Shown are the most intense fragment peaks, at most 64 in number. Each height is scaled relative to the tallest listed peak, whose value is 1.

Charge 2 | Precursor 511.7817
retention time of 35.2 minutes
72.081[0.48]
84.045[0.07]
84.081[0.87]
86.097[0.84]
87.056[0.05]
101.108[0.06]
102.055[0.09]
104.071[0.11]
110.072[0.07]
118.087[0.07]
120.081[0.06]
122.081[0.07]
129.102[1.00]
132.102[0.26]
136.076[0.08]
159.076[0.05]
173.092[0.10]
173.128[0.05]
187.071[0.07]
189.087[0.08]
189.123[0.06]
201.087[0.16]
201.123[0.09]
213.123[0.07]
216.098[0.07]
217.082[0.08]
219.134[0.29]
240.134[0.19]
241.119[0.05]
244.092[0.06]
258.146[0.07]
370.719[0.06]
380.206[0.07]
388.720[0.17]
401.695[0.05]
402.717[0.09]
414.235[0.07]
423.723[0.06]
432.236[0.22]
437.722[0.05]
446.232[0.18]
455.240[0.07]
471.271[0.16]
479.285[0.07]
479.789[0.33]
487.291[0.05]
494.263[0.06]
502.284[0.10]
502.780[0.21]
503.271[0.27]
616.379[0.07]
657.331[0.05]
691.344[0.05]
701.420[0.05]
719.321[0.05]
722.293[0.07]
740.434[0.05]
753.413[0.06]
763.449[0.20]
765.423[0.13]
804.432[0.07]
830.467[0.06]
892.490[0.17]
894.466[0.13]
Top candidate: KETKGM[Oxidation]ISL
ID confidence: 0.99
Modified residues: oxidation on M6
Molecular formula: C43H79N11O15S
Calculated monoisotopic mass: 1021.5478 Da
Precursor mass error: +1.0 ppm
Matched intensity: 46%
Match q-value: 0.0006
Protein's organism: Homo sapiens
Neutral mass: 1021.549 Da
Order taken from the database: T3-K4, G5-M6
Peaks accounted for: 84.045 is immonium E-H2O, 84.081 is immonium K-NH3, 86.097 is immonium L/I, 101.108 is a1, 102.055 is immonium E, 132.102 is y1, 201.123 is y2-H2O, 219.134 is y2, 240.134 is b2-H2O, 241.119 is b2-NH3, 258.146 is b2, 402.717 is b7 2+, 437.722 is b8-NH3 2+, 446.232 is b8 2+, 487.291 is b4, 502.780 is prec-H2O 2+, 503.271 is prec-NH3 2+, 691.344 is b6, 701.420 is y7-CH4SO, 740.434 is b7-CH4SO, 765.423 is y7, 804.432 is b7, 830.467 is y8-CH4SO, 894.466 is y8

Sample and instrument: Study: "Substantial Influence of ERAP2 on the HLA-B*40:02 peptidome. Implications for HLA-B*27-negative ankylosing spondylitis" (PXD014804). Sample species: Homo sapiens. The sample: strain: HMy2.C1R transfected with HLA-B*40:02; material: B lymphoblastoid cells; extract: HLA class I-bound peptides (W6/32 immunoaffinity, acid elution). The peptides were not produced by a protease digestion step. Note that the data were acquired on Q Exactive with HCD fragmentation.